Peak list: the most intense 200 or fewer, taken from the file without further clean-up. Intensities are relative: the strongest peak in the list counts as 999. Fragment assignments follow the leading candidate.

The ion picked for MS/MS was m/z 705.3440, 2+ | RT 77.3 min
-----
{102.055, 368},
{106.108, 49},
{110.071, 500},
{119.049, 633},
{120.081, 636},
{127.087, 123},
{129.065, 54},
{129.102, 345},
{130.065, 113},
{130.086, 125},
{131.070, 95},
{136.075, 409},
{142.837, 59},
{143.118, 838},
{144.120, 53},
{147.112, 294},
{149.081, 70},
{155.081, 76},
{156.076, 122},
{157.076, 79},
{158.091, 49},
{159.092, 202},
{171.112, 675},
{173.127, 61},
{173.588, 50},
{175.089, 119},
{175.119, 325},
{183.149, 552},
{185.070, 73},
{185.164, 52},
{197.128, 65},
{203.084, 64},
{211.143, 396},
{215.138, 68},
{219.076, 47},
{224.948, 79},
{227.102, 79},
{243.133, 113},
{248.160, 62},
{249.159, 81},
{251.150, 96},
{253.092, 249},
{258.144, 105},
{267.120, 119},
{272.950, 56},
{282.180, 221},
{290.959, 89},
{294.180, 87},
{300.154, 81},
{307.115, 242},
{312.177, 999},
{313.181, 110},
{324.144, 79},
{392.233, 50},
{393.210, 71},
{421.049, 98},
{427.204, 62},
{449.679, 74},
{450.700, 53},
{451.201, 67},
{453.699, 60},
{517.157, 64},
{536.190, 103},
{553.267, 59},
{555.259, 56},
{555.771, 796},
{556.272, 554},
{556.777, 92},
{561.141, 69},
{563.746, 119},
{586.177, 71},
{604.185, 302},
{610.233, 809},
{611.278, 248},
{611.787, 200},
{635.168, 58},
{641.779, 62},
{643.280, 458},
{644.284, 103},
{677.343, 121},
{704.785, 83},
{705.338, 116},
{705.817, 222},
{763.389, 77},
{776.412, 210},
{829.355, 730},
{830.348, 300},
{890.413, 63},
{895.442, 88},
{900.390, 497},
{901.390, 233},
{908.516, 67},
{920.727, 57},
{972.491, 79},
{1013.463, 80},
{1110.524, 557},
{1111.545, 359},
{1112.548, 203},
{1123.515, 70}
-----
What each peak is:
m/z 102.055: E immonium
m/z 110.071: H immonium
m/z 143.118: a2
m/z 144.120: a2 M+1
m/z 158.091: y1-NH3
m/z 159.092: W immonium
m/z 171.112: b2
m/z 175.119: y1
m/z 183.149: PL-CO internal
m/z 211.143: PL internal
m/z 215.138: LE-CO internal
m/z 227.102: EP internal
m/z 243.133: LE internal
m/z 253.092: DH internal
m/z 282.180: PLA internal
m/z 300.154: b3
m/z 312.177: y2
m/z 313.181: y2 M+1
m/z 427.204: y3
m/z 450.700: y7²⁺
m/z 555.771: y9²⁺
m/z 556.272: y9²⁺ M+1
m/z 556.777: y9²⁺ M+2
m/z 611.278: y10-H2O²⁺
m/z 643.280: y5
m/z 644.284: y5 M+1
m/z 705.338: p²⁺
m/z 829.355: y6
m/z 900.390: y7
m/z 901.390: y7 M+1
m/z 1013.463: y8
m/z 1110.524: y9
Candidate: GLEPLAWSEDHR (prob. 99%)
Theoretical neutral mass: 1408.6735 Da | Precursor error: -0.1 ppm | Protein: General transcription factor 3C polypeptide 4 (GTF3C4, Q9UKN8) | Residues: 66-77 | Protein's organism: Homo sapiens | Neutral mass: 1408.673 Da

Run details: The origin of the sample is Homo sapiens. The sample: strain: K562; treatment: none (nuclear proteome); extract: nuclear extract, FASP digest; method: label-free, SAX fractionation; fraction: SAX pH 5. Peptide fragmentation: HCD.